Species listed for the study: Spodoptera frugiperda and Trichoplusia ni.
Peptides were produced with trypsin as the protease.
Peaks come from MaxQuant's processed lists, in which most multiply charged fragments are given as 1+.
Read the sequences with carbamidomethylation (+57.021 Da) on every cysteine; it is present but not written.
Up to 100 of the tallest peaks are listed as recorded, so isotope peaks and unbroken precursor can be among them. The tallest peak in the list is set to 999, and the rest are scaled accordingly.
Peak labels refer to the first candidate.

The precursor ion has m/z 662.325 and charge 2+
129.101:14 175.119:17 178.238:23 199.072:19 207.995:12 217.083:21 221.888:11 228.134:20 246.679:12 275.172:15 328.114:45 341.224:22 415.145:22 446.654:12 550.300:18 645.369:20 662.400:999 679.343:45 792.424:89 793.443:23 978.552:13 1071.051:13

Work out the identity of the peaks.
275.172 is y2 | 550.300 is y4 | 679.343 is y5 | 792.424 is y6 | 217.083 is b2 | 129.101 is y1-H2O | 199.072 is b2-H2O | 328.114 is b3-H2O | 415.145 is b4-H2O

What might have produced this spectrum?
DTESVIEFQQK
Chance of being right: 0.99
Also possible: none found

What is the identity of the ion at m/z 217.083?
The ion b2 accounts for m/z 217.083: the first 2 residues (DT), charge 1+.